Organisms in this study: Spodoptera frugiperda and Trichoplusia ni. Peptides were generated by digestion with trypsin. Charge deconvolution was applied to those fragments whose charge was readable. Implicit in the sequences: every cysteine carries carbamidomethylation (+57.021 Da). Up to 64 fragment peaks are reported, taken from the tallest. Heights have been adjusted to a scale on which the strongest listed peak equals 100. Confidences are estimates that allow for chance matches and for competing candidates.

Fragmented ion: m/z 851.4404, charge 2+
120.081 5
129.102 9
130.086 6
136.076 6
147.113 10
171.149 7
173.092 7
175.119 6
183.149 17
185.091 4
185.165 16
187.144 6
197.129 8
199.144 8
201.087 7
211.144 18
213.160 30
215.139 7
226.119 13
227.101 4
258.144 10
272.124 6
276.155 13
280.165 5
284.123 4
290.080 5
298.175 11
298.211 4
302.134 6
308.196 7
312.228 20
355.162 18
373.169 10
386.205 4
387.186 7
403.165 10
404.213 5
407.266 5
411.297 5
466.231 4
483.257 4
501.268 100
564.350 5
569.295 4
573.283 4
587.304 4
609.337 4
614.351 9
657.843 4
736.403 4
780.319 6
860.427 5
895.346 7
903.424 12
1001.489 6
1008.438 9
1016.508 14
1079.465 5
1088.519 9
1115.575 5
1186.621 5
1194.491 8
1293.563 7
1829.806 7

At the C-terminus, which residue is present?
It is lysine (K).

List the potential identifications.
LTTAEAVICEIPQEK 0.99

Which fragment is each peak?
[(129.10, "y1-H2O"), (130.09, "y1-NH3"), (147.11, "y1"), (173.09, "internal TA"), (183.15, "internal IP-CO"), (185.17, "internal VI-CO"), (187.14, "a2"), (197.13, "b2-H2O"), (201.09, "internal AE"), (211.14, "internal IP"), (213.16, "internal VI"), (215.14, "b2"), (226.12, "internal PQ"), (258.14, "y2-H2O"), (272.12, "internal AEA"), (276.16, "y2"), (284.12, "internal TAE-H2O"), (290.08, "internal CE"), (298.18, "b3-H2O"), (302.13, "internal TAE"), (355.16, "internal PQE"), (373.17, "internal TAEA"), (386.21, "y3-H2O"), (387.19, "y3-NH3"), (403.17, "internal ICE"), (404.21, "y3"), (483.26, "y4-H2O"), (501.27, "y4"), (569.30, "b6-H2O"), (587.30, "b6"), (614.35, "y5"), (903.42, "y7"), (1016.51, "y8"), (1115.58, "y9"), (1186.62, "y10")]

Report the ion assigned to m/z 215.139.
For m/z 215.139, the assignment is b2: the first 2 residues (LT), charge 1+.

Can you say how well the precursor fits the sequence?
We calculate m/z 851.4400, so the error is +0.4 ppm.

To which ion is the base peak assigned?
m/z 501.268 represents y4, namely the last 4 residues (PQEK), charge 1+.

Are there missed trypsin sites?
Count: 0.